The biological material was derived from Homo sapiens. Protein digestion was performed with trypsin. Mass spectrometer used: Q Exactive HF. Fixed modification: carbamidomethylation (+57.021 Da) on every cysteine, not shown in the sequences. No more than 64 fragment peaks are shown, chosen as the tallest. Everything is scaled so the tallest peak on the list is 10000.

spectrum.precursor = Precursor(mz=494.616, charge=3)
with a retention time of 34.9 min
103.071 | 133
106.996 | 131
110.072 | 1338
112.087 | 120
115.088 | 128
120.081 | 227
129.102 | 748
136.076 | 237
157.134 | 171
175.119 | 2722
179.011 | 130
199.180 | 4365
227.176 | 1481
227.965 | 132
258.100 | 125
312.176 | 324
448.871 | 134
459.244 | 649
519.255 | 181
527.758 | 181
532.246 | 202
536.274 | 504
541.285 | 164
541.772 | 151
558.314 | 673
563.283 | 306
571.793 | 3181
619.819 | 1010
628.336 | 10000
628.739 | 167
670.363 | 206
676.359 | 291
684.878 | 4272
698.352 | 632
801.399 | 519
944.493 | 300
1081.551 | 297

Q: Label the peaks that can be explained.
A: 110.072 is H immonium; 112.087 is R-NH3 immonium; 120.081 is F immonium; 175.119 is y1; 199.180 is a2; 227.176 is b2; 312.176 is y2; 459.244 is y3; 527.758 is y8-NH3^2; 536.274 is y8^2; 541.285 is y4-NH3; 558.314 is y4; 563.283 is y9-NH3^2; 571.793 is y9^2; 619.819 is y10-NH3^2; 628.336 is y10^2; 676.359 is y11-NH3^2; 684.878 is y11^2; 801.399 is y6

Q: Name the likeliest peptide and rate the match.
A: ILLANRNEVFHR (high)

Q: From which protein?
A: Glutaryl-CoA dehydrogenase, mitochondrial (GCDH, Q92947), residues 83 to 94.

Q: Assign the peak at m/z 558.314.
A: Identity of m/z 558.314: y4 - the last 4 residues (VFHR), charge 1+.

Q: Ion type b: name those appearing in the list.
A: b2.